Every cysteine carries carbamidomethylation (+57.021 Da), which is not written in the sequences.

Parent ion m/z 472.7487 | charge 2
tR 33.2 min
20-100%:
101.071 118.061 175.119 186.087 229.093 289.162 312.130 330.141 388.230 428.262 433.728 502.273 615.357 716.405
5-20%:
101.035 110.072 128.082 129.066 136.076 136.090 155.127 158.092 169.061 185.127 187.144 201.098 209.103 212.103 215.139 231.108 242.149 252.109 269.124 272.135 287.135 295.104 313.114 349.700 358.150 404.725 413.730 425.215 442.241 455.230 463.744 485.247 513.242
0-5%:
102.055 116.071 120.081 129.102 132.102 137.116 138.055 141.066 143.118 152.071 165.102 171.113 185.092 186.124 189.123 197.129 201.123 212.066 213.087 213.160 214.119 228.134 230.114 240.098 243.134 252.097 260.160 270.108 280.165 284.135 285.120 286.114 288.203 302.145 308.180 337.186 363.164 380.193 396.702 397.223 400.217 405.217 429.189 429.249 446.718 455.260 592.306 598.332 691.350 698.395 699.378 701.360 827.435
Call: [+43.0058]-GQTLNVNR
Certainty: confident
Also possible: -
Error: -0.7 ppm; Explained intensity: 58%; Bonds covered: 7 of 7; From protein: Pre-rRNA-processing protein TSR1 homolog (TSR1, Q2NL82); Observed mass: 943.483 Da
What each peak is:
101.04,b1
101.07,immonium Q
158.09,y1-NH3
175.12,y1
186.12,internal NV-CO
187.14,internal TL-CO
197.13,internal TL-H2O
201.10,a2
212.07,b2-NH3
212.10,internal QT-H2O
214.12,internal NV
215.14,internal TL
228.13,internal LN
229.09,b2
230.11,internal QT
272.14,y2-NH3
289.16,y2
302.15,a3
308.18,y5^2+
312.13,b3-H2O
313.11,b3-NH3
330.14,b3
349.70,y6-H2O^2+
388.23,y3
413.73,y7-H2O^2+
425.22,b4-H2O
463.74,p-H2O^2+
485.25,y4-NH3
502.27,y4
598.33,y5-NH3
615.36,y5
698.40,y6-H2O
699.38,y6-NH3
716.41,y6
827.44,y7-NH3

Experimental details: Derived from Homo sapiens. Sample details: material: cells; strain: 143B.TK- and its rho0 derivative (mixed); method: SILAC labelling, Q Exactive; silac mix: rho0 cells versus parental 143B.TK- cells. enzyme=trypsin. Fragmentation method: HCD.